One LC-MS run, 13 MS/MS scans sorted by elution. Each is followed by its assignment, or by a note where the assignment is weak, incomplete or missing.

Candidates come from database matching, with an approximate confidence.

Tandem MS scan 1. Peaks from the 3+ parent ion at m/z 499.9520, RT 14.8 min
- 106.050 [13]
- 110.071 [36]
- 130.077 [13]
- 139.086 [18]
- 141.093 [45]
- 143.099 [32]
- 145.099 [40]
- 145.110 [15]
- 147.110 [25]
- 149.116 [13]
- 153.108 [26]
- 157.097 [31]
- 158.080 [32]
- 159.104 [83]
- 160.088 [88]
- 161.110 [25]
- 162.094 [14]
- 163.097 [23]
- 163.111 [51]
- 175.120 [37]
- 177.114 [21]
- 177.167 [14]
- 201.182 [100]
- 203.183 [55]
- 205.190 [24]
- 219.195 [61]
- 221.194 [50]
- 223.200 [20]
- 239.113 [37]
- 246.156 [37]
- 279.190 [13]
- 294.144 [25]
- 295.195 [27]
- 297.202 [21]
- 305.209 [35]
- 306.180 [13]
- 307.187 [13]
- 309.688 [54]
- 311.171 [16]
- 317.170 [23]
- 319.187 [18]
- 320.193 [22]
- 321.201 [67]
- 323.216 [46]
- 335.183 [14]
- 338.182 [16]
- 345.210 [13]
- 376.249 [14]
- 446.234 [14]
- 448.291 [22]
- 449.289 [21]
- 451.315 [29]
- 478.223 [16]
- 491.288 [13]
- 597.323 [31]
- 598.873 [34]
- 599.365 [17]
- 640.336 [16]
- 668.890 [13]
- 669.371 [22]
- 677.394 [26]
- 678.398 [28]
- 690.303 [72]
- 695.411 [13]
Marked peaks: 690.303: y6 | 175.120: y1 | 246.156: y2 | 376.249: b1 | 446.234: y4
First choice: [+304.2054]-AK[+304.2054]EDAEAR [leaning]

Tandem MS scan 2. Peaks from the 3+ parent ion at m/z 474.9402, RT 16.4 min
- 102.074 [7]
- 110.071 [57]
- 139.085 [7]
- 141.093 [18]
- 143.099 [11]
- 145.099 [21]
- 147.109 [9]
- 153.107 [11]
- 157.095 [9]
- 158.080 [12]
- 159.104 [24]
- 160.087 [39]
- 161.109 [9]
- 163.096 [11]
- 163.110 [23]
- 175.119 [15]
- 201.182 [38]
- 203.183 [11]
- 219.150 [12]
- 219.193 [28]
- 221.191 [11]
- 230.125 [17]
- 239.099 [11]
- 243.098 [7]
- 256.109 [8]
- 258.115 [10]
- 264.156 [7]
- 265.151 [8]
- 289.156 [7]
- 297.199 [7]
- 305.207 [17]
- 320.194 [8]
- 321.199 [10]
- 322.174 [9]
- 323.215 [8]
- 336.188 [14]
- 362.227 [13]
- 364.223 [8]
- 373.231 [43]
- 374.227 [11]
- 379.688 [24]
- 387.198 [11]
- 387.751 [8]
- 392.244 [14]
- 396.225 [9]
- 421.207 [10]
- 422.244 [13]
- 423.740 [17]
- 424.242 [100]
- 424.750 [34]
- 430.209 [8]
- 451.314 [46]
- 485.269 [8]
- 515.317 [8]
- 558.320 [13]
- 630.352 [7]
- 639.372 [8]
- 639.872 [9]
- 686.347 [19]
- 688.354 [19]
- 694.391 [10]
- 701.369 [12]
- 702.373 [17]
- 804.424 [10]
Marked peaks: 110.071: Imm-H | 451.314: y1 | 379.688: b4 2+ | 305.207: whole tag | 392.244: b1 | 421.207: b5-H2O 2+ | 322.174: b3 2+ | 265.151: b2 2+ | 430.209: b5 2+
First choice: [+304.2054]-SHNDTLK[+304.2054] [leaning]

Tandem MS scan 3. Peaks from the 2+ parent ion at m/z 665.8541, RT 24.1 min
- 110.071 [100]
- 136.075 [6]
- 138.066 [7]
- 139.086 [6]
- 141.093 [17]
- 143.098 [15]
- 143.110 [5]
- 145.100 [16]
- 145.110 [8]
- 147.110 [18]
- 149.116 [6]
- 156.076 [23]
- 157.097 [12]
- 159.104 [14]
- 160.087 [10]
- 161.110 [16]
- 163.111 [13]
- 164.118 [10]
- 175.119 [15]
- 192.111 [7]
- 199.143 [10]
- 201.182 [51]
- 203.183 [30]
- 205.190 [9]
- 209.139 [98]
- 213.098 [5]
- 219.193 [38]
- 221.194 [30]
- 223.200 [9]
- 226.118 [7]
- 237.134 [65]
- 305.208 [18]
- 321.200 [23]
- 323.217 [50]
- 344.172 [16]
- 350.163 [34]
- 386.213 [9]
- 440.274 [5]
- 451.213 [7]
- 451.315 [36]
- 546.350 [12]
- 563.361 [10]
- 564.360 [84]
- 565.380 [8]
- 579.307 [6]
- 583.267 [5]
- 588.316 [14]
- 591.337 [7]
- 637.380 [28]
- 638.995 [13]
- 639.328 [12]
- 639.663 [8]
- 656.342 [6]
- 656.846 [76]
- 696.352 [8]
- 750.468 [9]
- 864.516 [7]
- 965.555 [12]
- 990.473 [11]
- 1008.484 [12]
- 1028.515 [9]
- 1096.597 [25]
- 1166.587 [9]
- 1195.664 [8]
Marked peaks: no ion series assigned
First choice: no peptide assigned

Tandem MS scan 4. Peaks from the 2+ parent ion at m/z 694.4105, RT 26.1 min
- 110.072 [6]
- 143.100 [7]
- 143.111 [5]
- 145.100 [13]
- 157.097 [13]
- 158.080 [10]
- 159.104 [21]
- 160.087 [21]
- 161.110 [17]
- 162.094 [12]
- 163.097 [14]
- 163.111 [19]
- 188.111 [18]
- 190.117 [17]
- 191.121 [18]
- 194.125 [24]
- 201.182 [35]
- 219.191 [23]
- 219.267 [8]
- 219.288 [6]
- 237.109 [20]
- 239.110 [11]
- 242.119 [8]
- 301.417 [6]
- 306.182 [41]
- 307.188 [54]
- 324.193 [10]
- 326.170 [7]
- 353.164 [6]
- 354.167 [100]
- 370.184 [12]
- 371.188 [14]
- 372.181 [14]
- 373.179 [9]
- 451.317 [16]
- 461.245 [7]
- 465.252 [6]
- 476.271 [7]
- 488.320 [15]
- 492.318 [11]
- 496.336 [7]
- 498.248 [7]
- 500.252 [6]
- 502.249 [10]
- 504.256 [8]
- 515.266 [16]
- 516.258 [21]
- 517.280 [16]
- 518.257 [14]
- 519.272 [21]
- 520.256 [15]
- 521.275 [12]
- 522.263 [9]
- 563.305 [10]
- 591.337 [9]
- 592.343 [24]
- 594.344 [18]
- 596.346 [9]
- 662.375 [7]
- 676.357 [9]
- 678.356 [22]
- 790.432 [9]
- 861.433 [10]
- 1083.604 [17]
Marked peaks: 451.317: y1 | 563.305: b4 | 790.432: b6 | 476.271: b3 | 662.375: b5
First choice: [+304.2054]-GGGSVQFK[+304.2054] [leaning]

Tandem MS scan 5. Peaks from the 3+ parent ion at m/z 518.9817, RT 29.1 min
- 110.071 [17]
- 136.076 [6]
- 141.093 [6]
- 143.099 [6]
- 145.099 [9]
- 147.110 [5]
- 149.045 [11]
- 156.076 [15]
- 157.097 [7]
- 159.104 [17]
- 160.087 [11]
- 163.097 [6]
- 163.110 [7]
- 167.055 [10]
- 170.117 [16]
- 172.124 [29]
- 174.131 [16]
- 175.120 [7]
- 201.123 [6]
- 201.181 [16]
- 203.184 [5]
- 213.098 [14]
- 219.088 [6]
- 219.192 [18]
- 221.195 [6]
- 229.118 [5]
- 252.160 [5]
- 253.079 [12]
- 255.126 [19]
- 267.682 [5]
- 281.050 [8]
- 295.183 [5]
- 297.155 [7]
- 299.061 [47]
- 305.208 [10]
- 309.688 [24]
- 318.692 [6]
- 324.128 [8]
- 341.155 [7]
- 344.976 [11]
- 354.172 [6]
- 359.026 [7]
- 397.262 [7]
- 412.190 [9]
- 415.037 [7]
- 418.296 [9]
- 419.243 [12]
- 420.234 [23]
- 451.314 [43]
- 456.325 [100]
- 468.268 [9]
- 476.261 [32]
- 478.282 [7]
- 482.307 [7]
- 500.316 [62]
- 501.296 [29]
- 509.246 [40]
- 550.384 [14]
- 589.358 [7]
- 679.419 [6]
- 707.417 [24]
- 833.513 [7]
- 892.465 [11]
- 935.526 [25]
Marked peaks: 500.316: b2-H2O | 451.314: y1 | 501.296: b2-NH3 | 550.384: y2 | 892.465: b6 | 589.358: b3
First choice: [+304.2054]-NVASSELVK[+304.2054] [tentative]

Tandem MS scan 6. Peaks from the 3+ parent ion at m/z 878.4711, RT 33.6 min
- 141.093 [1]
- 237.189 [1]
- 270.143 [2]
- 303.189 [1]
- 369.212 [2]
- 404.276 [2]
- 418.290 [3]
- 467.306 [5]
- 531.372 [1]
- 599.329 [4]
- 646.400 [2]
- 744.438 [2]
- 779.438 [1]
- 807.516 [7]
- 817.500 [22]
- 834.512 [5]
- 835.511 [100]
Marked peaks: no ion series assigned
First choice: no confident match

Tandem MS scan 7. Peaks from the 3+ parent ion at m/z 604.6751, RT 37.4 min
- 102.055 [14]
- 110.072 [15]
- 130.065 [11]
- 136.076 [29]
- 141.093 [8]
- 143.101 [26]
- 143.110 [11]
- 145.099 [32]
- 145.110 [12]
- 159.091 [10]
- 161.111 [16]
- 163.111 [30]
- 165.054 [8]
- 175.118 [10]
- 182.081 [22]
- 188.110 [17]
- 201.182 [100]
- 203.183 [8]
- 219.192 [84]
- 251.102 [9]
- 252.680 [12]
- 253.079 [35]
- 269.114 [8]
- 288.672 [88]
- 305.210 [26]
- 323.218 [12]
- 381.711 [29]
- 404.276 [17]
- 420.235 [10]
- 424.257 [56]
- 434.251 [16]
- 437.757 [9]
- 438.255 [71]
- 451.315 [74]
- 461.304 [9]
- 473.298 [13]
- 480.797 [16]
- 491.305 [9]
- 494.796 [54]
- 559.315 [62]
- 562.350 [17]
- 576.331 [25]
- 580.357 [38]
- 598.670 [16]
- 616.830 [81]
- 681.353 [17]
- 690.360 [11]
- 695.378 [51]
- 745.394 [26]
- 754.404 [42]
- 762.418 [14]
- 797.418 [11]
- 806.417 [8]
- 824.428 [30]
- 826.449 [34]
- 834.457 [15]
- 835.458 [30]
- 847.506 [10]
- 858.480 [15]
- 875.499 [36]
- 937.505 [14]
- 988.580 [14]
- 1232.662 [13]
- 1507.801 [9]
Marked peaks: 616.830: b7 2+ | 451.315: y1 | 438.255: b4 2+ | 559.315: b6 2+ | 494.796: b5 2+ | 695.378: y3 | 580.357: y2 | 875.499: b4 | 824.428: y4 | 305.210: whole tag | 562.350: y2-H2O | 404.276: b1 | 681.353: b8 2+ | 598.670: precursor-H2O 3+ | 858.480: b4-NH3 | 102.055: Imm-E | 988.580: b5 | 937.505: y5 | 1232.662: b7 | 847.506: a4 | 159.091: Imm-W | 806.417: y4-H2O
First choice: [+304.2054]-VERWLEDEK[+304.2054] [tentative]; [+304.2054]-VERLWEDEK[+304.2054] [doubtful]
The order of two neighbouring residues is in doubt.

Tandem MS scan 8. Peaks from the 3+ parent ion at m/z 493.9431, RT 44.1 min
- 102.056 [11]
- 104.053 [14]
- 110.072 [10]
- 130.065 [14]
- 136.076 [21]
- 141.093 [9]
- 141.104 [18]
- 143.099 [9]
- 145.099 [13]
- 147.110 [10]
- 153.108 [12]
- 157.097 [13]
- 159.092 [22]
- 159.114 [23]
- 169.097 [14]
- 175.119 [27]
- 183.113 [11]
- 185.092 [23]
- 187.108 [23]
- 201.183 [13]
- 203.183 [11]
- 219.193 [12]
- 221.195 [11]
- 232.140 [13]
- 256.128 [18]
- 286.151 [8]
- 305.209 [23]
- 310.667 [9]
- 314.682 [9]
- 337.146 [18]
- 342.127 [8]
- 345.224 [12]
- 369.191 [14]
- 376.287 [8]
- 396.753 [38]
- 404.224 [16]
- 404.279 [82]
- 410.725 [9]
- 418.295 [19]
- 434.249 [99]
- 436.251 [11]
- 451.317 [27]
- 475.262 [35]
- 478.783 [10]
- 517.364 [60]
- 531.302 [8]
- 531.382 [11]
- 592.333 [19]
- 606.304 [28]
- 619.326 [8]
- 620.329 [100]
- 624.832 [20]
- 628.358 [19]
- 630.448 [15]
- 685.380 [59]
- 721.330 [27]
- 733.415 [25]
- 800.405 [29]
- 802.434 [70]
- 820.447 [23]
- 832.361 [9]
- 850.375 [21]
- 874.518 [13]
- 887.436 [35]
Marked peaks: 404.279: b1 | 517.364: b2 | 475.262: y4 | 606.304: y5 | 175.119: y1 | 721.330: y6 | 850.375: y7 | 404.224: y3 | 630.448: b3 | 104.053: Imm-M | 874.518: b5 | 102.056: Imm-E | 832.361: y7-H2O | 286.151: y2-NH3 | 376.287: a1
First choice: [+304.2054]-VLLEDMATQR [confident]

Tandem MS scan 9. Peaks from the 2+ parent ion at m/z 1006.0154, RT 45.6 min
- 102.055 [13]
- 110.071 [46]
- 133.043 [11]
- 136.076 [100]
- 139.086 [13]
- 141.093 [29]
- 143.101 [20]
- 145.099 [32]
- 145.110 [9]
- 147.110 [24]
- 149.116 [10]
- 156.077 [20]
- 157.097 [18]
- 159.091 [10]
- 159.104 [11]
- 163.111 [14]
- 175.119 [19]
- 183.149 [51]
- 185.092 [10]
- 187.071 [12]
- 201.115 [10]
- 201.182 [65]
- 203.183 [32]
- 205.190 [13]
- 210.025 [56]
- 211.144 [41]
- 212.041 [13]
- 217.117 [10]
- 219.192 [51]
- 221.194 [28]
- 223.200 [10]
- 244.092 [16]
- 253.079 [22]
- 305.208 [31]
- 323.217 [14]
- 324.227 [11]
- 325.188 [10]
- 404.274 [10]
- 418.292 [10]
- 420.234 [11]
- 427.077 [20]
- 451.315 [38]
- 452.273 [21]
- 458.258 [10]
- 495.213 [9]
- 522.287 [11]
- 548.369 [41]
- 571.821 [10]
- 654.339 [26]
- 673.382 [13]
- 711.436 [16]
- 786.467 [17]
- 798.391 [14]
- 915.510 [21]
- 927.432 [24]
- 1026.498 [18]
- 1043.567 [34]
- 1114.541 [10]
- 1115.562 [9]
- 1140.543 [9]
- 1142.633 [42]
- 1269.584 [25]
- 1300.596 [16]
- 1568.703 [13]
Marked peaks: 136.076: Imm-Y | 548.369: y2 | 451.315: y1 | 654.339: b3 | 452.273: b1 | 711.436: y3 | 1300.596: b9 | 1114.541: b7
First choice: [+304.2054]-FSDLTMDADYPK[+304.2054] [leaning]

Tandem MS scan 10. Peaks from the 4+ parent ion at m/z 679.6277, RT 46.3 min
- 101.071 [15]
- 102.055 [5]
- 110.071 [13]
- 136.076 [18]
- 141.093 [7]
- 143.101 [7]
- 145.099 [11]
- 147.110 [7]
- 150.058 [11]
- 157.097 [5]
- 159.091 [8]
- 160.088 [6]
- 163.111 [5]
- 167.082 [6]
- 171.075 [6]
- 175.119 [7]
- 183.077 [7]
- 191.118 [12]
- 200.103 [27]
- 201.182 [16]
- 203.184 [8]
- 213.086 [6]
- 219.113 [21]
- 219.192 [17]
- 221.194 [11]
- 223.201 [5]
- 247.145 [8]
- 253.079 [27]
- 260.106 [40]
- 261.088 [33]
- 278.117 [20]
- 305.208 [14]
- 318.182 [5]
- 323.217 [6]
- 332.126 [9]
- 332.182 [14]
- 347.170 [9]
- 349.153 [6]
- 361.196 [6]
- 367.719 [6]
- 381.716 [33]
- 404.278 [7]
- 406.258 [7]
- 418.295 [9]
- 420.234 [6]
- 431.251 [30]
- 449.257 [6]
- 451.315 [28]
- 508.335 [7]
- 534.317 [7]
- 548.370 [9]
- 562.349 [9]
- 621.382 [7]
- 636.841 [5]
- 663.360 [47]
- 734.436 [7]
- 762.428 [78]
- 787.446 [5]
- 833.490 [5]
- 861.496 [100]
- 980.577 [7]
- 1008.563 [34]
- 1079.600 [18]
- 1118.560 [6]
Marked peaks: 451.315: y1 | 101.071: Imm-Q | 305.208: whole tag | 110.071: Imm-H | 548.370: y2 | 562.349: b3 | 404.278: b1 | 1118.560: b8 | 449.257: y5 2+ | 102.055: Imm-E | 787.446: b5 | 636.841: y8 2+
First choice: [+304.2054]-VGTPQSEDILVVEFPDHPK[+304.2054] [leaning]

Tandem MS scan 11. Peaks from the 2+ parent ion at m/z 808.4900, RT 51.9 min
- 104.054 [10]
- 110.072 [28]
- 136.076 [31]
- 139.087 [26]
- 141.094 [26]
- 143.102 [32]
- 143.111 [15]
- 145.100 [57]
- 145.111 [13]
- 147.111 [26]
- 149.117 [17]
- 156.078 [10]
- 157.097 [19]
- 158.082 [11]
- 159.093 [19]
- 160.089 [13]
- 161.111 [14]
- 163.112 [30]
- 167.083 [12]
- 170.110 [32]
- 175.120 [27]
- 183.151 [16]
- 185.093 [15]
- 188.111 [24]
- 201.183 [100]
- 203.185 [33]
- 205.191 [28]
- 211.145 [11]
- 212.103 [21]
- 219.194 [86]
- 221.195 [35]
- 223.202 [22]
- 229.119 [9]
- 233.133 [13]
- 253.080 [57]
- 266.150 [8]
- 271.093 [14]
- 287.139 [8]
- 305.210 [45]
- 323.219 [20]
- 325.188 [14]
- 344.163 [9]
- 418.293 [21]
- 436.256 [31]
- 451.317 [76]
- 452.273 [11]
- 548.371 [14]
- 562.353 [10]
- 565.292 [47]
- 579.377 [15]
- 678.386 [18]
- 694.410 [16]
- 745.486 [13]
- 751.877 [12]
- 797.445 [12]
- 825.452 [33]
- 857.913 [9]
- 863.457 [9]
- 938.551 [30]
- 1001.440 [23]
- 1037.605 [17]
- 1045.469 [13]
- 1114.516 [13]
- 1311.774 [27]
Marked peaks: 451.317: y1 | 565.292: b2 | 825.452: b4 | 436.256: b1 | 938.551: b5 | 678.386: b3 | 1037.605: b6 | 579.377: y2 | 562.353: y2-NH3 | 104.054: Imm-M
First choice: [+304.2054]-MEIFLVQK[+304.2054] [fairly confident]

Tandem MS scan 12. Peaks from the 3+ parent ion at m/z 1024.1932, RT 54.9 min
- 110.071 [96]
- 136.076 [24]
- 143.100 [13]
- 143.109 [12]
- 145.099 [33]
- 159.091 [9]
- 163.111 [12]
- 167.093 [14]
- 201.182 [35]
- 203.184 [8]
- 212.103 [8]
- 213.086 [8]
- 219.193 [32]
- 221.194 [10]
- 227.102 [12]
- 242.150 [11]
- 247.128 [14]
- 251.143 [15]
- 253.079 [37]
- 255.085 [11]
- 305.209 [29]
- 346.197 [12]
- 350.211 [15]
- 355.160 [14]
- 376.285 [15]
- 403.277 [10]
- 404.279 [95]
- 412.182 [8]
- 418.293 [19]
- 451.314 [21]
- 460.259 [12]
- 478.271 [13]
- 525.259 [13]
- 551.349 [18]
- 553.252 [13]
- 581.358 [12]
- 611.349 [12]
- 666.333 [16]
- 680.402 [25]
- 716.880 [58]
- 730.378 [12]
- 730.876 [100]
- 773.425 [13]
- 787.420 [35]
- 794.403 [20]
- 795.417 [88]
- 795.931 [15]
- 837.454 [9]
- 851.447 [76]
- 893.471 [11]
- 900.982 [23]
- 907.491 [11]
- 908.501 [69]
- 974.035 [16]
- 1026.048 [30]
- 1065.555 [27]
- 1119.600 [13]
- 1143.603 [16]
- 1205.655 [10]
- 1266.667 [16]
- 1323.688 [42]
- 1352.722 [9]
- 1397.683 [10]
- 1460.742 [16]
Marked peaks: 1065.555: y6 | 136.076: Imm-Y | 451.314: y1 | 418.293: b1 | 581.358: b2 | 611.349: y2 | 1205.655: b8 | 1352.722: b9
First choice: [+304.2054]-LYVTYFGGFPEQGLEPDLEC[+57.0215]K[+304.2054] [tentative]

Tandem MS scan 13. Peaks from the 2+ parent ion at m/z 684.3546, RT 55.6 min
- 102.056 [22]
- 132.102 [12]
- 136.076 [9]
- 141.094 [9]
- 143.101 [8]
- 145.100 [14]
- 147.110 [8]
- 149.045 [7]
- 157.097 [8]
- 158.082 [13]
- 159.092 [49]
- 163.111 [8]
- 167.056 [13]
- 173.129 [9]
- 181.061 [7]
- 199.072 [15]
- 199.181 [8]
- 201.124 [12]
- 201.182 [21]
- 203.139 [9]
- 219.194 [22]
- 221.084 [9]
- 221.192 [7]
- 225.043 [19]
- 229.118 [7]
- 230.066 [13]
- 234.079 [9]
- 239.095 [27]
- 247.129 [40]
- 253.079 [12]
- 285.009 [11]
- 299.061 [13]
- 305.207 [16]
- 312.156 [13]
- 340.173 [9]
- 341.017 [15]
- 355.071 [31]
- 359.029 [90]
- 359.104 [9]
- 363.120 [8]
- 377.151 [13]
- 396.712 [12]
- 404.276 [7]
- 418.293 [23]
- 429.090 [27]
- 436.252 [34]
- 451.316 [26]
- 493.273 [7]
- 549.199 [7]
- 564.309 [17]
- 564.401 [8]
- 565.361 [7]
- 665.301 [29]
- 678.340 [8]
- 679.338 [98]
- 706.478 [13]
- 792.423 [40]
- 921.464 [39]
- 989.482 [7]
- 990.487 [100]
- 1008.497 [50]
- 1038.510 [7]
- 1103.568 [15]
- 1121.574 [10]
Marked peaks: 990.487: b7-H2O | 679.338: b4 | 1008.497: b7 | 247.129: y2 | 792.423: b5 | 921.464: b6 | 436.252: b1 | 102.056: Imm-E | 564.309: b3 | 1103.568: b8-H2O | 1121.574: b8 | 229.118: y2-H2O | 493.273: b2
First choice: [+304.2054]-MGADLESLLD [confident]

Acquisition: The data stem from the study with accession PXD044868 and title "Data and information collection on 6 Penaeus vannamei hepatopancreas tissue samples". Organism(s): Penaeus vannamei. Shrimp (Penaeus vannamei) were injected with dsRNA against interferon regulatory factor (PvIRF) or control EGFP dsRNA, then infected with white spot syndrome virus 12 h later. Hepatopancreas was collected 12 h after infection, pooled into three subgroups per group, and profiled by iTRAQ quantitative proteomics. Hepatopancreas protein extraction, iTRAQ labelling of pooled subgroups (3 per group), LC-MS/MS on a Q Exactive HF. Experimental condition: material: hepatopancreas; treatment: white spot syndrome virus infection; time: 12 h post infection. Digest: trypsin. Spectrometer: Q Exactive HF.